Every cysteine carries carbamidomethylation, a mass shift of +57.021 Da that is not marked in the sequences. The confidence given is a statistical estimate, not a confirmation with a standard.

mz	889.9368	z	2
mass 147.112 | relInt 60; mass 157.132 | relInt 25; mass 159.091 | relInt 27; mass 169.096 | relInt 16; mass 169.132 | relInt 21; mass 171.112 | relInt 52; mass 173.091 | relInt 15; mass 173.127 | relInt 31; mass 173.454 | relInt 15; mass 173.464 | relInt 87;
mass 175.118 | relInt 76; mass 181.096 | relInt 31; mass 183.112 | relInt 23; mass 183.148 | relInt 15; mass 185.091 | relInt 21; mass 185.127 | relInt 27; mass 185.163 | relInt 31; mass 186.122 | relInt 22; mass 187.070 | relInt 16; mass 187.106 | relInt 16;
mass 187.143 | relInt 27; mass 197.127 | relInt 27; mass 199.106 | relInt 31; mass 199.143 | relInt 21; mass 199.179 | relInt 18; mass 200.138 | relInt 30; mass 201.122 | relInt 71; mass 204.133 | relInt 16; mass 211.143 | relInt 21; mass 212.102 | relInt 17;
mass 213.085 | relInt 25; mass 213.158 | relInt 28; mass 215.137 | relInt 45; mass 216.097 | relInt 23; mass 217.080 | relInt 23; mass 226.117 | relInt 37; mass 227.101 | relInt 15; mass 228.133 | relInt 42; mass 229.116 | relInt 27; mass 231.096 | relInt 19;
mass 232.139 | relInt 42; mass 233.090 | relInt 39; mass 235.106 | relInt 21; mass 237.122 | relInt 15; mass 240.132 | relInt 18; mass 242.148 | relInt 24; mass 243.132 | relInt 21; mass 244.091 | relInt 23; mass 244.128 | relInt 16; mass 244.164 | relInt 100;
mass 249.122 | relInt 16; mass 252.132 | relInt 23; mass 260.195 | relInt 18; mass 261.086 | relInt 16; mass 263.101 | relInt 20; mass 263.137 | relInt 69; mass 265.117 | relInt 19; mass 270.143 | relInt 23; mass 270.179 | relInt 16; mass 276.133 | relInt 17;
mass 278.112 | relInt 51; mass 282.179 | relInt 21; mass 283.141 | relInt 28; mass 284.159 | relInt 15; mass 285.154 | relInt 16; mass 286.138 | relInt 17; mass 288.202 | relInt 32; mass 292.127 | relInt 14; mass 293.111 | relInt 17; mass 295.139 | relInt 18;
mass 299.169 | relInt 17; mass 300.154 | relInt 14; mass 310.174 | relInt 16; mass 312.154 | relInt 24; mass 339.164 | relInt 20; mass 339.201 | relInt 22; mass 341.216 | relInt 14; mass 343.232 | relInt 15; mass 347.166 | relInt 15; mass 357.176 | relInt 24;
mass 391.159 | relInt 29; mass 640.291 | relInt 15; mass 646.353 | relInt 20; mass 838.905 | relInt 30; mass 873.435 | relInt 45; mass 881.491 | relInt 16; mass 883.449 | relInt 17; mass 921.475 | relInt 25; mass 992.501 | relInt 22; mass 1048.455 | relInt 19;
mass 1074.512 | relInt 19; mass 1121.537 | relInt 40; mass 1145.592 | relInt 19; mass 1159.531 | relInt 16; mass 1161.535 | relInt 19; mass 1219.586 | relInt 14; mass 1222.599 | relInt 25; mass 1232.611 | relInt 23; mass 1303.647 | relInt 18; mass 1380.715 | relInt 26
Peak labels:
* 147.11 = y1 +K
* 244.16 = y2 +P
* 343.23 = y3 +V
* 883.45 = y7
* 1232.61 = y10 +SYV
* 1303.65 = y11 +A
* 278.11 = b2 +YN
* 261.09 = b2-NH3
* 347.17 = a3
Putative peptide: YNPTASYVTYFEVPK [0.90]
Chemical formula: C85H119N17O25
Theoretical neutral mass: 1777.8563 Da
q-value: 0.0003
Measured neutral mass: 1777.859 Da

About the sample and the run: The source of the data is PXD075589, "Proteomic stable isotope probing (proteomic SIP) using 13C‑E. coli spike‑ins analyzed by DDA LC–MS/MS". Experimental condition: organism: mouse gut microbiome with Escherichia coli spike-in; material: feces peptides spiked with E. coli peptides; treatment: 13C-labeled E. coli peptide spike-in; dose: 50 atom% 13C. The sample was digested using trypsin. Instrument and fragmentation method: Orbitrap Fusion, HCD.